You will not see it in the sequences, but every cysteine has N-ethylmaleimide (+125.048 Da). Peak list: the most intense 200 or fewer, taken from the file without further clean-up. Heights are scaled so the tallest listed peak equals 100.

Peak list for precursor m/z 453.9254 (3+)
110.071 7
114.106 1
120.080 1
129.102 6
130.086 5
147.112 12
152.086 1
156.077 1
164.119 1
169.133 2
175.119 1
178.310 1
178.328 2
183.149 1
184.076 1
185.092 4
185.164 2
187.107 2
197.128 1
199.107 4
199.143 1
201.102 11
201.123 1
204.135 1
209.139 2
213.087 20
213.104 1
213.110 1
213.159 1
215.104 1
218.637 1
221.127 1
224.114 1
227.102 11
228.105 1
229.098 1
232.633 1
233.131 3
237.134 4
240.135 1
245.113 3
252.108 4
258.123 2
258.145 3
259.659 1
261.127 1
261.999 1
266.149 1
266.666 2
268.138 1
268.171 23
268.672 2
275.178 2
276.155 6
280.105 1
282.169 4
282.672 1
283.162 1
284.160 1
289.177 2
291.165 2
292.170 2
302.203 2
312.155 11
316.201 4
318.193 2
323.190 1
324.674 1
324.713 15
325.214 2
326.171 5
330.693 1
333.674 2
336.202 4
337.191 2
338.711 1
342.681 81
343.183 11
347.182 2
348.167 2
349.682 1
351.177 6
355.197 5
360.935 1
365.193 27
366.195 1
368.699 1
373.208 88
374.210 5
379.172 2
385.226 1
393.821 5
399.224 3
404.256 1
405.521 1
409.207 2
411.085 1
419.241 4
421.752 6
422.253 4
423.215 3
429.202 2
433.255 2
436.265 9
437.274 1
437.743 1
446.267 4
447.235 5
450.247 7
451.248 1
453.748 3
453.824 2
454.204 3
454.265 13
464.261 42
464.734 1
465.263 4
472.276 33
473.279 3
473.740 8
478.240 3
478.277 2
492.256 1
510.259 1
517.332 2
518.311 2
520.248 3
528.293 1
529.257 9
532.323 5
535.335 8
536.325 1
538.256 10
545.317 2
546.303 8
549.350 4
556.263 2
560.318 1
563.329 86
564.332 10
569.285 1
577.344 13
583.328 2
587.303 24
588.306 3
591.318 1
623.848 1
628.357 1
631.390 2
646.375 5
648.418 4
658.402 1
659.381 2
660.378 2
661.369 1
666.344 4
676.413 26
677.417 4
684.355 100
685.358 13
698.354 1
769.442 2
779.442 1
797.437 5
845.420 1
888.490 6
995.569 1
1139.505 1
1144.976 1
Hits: {"LNHVVLPDVPEK": "high"}
Modifications: none | Chemical formula: C62H102N16O18 | Precursor mass error: -1.1 ppm | Cleavages seen: 10 of 11 | Stretches of unproven order: N2-H3
Ion assignments: immonium H = 110.071, y1-H2O = 129.102, y1-NH3 = 130.086, y1 = 147.112, VP-CO internal = 169.133, PD-CO internal = 185.092, VL-CO internal = 185.164, y3++ = 187.107, VP internal = 197.128, PE-CO internal = 199.107, VV internal = 199.143, HV-CO internal = 209.139, PD internal = 213.087, VL internal = 213.159, DV internal = 215.104, NH-CO internal = 224.114, PE internal = 227.102, PE internal M+1 = 228.105, b4++ = 232.633, HV internal = 237.134, NH internal = 252.108, y2-H2O = 258.145, y2 = 276.155, b5++ = 282.169, b5++ M+1 = 282.672, PDV internal = 312.155, LPD internal = 326.171, y6-H2O++ = 333.674, HVV internal = 336.202, b6++ = 338.711, y6++ = 342.681, y6++ M+1 = 343.183, b3-H2O = 347.182, b3-NH3 = 348.167, NHV internal = 351.177, y3-H2O = 355.197, b3 = 365.193, b3 M+1 = 366.195, y3 = 373.208, y3 M+1 = 374.210, y7++ = 399.224, PDVP internal = 409.207, a4 = 436.265, b4-NH3 = 447.235, NHVV internal = 450.247, NHVV internal M+1 = 451.248, y4-H2O = 454.265, b4 = 464.261, b4 M+1 = 465.263, y4 = 472.276, y4 M+1 = 473.279, a5 = 535.335, b5-H2O = 545.317, b5-NH3 = 546.303, b5 = 563.329, b5 M+1 = 564.332, y5 = 587.303, y5 M+1 = 588.306, y11++ = 623.848, a6 = 648.418, b6-H2O = 658.402, b6-NH3 = 659.381, b6-NH3 M+1 = 660.378, y6-H2O = 666.344, b6 = 676.413, b6 M+1 = 677.417, y6 = 684.355, y6 M+1 = 685.358, y7 = 797.437, b8 = 888.490, y9 = 995.569

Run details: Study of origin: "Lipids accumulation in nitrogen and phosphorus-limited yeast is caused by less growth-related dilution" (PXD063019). Species in the dataset: Yarrowia lipolytica and Rhodotorula toruloides. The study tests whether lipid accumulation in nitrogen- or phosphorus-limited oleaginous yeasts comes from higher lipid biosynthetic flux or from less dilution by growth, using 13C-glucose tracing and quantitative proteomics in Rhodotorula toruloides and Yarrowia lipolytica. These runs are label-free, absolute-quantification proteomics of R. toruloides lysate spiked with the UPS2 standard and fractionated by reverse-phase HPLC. Sample details: strain: IFO0880; material: cells; method: label-free data-dependent acquisition, Orbitrap Fusion Lumos. Digestion enzyme: trypsin. Acquired with HCD fragmentation.